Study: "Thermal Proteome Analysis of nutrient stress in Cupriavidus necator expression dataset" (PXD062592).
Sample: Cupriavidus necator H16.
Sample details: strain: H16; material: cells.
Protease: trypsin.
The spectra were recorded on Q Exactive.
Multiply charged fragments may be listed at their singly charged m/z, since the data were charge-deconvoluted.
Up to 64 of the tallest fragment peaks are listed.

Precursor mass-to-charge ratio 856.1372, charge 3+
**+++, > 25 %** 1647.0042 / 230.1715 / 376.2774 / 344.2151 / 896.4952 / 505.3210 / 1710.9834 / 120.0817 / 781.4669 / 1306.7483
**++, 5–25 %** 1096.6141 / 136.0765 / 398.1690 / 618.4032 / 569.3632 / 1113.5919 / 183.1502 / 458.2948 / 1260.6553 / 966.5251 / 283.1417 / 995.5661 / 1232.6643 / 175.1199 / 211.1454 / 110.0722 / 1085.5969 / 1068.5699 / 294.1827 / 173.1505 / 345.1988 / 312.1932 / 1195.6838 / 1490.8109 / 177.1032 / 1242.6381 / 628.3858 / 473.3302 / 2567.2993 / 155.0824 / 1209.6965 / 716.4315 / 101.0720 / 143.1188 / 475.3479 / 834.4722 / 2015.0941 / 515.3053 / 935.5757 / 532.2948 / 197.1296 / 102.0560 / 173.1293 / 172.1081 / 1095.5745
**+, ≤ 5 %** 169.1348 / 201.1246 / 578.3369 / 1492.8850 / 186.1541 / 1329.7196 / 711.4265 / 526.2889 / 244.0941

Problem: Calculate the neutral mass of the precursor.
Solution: Neutral mass = 3 × (m/z − 1.00728) = 2565.390 Da.

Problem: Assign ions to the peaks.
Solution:
y1 +K[TMT6plex]: 376.2774
y2 +E: 505.3210
y3 +I: 618.4032
y4 +Y: 781.4669
y5 +D: 896.4952
y6 +V: 995.5661
y7 +T: 1096.6141
y8 +L: 1209.6965
y9 +P: 1306.7483
b3 +NPK[TMT6plex]: 569.3632
b7: 966.5251
b8 +F: 1113.5919
b9 +F: 1260.6553
b6-NH3: 834.4722
b8-H2O: 1095.5745
b9-H2O: 1242.6381
a8: 1085.5969
a9: 1232.6643
int(PGQ): 283.1417
int(PLT-H2O): 294.1827
int(PLT): 312.1932
int(PGQD): 398.1690
int(PLTVD): 526.2889
Imm-Q: 101.0720
Imm-E: 102.0560
Imm-F: 120.0817
Imm-Y: 136.0765
intact tag: 230.1715

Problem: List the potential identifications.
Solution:
  NPK[TMT6plex]PGQDFFPLTVDYIEK[TMT6plex] (confidence 99%)